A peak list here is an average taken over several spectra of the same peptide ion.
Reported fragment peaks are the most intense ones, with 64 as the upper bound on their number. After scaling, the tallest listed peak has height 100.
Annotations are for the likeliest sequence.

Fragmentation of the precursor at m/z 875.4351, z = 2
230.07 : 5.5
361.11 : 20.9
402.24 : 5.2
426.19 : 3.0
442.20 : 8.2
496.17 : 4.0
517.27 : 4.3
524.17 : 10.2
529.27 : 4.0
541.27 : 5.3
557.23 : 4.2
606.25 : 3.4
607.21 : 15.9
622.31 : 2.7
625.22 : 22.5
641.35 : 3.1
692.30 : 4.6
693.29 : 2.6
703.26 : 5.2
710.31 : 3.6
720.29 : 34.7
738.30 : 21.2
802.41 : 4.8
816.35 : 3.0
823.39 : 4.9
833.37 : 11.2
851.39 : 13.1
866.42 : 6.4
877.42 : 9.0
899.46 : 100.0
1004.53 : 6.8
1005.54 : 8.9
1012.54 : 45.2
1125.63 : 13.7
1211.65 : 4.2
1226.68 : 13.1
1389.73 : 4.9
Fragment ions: 402.24 is y4, 517.27 is y5, 802.41 is y7, 899.46 is y8, 1012.54 is y9, 1125.63 is y10, 1226.68 is y11, 1389.73 is y12, 230.07 is b2, 361.11 is b3, 524.17 is b4, 625.22 is b5, 738.30 is b6, 851.39 is b7, 607.21 is b5-H2O, 720.29 is b6-H2O, 833.37 is b7-H2O, 496.17 is a4, 710.31 is a6, 823.39 is a7, 866.42 is prec-H2O++
Plausible peptides:
#1 NDMYTILPWVDGVAR	99%
Modifications: none
Chemical formula: C79H120N20O23S
Theoretical neutral mass: 1748.8556 Da
Intensity explained: 82%
Cleavages seen: 9 of 14
Order taken from the database: N1-D2, W9-V10, G12-R15

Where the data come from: Sample organism: Zea mays. Acquired with CID fragmentation.